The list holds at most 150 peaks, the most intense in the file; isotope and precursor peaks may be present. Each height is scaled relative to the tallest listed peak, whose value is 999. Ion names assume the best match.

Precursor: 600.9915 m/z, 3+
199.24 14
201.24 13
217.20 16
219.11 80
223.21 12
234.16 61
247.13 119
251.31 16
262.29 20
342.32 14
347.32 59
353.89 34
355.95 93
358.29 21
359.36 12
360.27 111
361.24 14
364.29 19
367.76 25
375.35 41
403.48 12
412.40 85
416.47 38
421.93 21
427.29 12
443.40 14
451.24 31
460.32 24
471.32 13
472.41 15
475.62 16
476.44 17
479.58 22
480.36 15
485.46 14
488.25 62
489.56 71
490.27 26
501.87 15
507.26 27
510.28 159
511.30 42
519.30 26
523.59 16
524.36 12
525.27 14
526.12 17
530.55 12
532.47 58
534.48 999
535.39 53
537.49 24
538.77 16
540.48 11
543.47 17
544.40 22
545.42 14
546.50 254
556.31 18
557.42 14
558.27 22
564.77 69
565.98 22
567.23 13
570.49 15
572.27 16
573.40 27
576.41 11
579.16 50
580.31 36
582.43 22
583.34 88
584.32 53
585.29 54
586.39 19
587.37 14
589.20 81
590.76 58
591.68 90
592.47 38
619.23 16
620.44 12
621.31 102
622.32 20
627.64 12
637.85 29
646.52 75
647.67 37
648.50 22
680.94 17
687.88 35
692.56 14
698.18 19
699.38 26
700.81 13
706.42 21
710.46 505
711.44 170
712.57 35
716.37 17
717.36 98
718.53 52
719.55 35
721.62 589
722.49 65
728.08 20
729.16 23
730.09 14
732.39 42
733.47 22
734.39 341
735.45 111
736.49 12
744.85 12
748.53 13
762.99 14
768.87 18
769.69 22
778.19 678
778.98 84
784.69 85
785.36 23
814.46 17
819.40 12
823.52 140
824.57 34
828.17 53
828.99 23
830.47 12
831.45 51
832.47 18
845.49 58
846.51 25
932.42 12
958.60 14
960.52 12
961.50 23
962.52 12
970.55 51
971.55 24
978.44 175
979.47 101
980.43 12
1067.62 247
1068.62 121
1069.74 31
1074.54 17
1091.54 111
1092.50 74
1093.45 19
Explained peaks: 234.16 [y2+], 347.32 [y3+], 510.28 [y4+], 710.46 [y6+], 355.95 [y6++], 823.52 [y7+], 412.40 [y7++], 970.55 [y8+], 1067.62 [y9+], 534.48 [y9++], 721.62 [y12++], 778.19 [y13++], 247.13 [b2+], 360.27 [b3+], 507.26 [b4+], 621.31 [b5+], 734.39 [b6+], 831.45 [b7+], 978.44 [b8+], 1091.54 [b9+], 546.50 [b9++], 784.69 [b13++], 717.36 [b6-NH3+], 219.11 [a2+], 361.24 [b3+ isotope], 511.30 [y4+ isotope], 622.32 [b5+ isotope], 711.44 [y6+ isotope], 718.53 [b6-NH3+ isotope], 735.45 [b6+ isotope], 824.57 [y7+ isotope], 832.47 [b7+ isotope], 971.55 [y8+ isotope], 979.47 [b8+ isotope], 1068.62 [y9+ isotope], 1092.50 [b9+ isotope]
Rank 1: DMIFNIPFLISYISK 99%
Monoisotopic mass: 1799.9532 Da; Precursor error: -0.3 ppm; Matched intensity: 67%; Backbone bonds with an ion: 11 of 14; Order not fixed by the main ion series: D1-M2, I10-S11, S14-K15

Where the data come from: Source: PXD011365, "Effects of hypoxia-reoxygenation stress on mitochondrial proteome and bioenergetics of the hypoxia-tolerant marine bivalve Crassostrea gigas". The sample is from Magallana gigas. Sample conditions: material: gill mitochondria; extract: phosphoprotein-enriched mitochondrial proteins. Peptides were generated by digestion with trypsin. Fragment m/z values are accurate only to about 0.5.